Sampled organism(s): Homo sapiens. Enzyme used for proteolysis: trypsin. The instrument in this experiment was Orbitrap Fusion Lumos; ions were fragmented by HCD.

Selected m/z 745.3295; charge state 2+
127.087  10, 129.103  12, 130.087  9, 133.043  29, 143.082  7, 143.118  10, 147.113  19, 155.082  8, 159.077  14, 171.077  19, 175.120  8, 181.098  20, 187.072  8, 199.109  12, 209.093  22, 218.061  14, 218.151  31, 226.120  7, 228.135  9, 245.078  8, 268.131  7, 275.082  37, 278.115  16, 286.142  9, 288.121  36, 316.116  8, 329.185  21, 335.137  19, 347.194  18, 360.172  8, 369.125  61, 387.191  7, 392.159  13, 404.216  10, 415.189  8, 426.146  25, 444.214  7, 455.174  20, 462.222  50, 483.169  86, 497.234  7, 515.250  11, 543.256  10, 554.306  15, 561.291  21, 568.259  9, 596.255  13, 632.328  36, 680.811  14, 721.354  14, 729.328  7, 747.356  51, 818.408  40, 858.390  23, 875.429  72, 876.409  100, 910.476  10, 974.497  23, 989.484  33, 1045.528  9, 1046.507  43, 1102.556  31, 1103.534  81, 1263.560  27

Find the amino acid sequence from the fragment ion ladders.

With m/z 745.3295 and charge 2+, the precursor has a neutral mass of 1488.644 Da.

The y-ion series, read from the C-terminus, with a start of 19.018 (water plus a proton):
y1 147.113: +128.095 = K
y2 218.151: +71.038 = A
y3 347.194: +129.043 = E
y4 462.222: +115.028 = possibly D
y5 561.291: +99.069 = V
y6 632.328: +71.037 = A
y7 747.356: +115.028 = D
y9 989.484: +242.128 = tentatively E + L/I, or K + N, order unknown
y10 1046.507: +57.023 = G
y11 1103.534: +57.027 = G
y12 1263.560: +160.026 = C(+57.02)
From the last y ion up to MH+: 226.09 = tentatively E + P, order unknown

What the steps support is [226.09 Da]C(cam)GG[242.128 Da]DAV[115.028 Da]EAK; they leave the rest open.

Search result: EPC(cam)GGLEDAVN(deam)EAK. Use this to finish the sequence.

EP accounts for the 226.09 gap (calc. 226.095).
LE accounts for the 242.128 gap (calc. 242.127).
N(deam) accounts for the 115.028 gap (calc. 115.027).
Calculated mass 1488.640 Da; observed 1488.644 Da.

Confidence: 99%
Matched peaks:
147.11: y1+
218.15: y2+
347.19: y3+
462.22: y4+
561.29: y5+
632.33: y6+
747.36: y7+
989.48: y9+
1046.51: y10+
1103.53: y11+
1263.56: y12+
680.81: y13++
129.10: y1-H2O+
130.09: y1-NH3+
329.19: y3-H2O+
444.21: y4-H2O+
858.39: y8-H2O+
209.09: b2-H2O+
369.13: b3-H2O+
426.15: b4-H2O+
483.17: b5-H2O+
596.26: b6-H2O+
199.11: a2+
159.08: internal-DA-CO
187.07: internal-DA
218.06: internal-C(cam)G
228.14: internal-GGL
245.08: internal-ED
275.08: internal-C(cam)GG
286.14: internal-DAV
316.12: internal-EDA
133.04: immonium C(cam)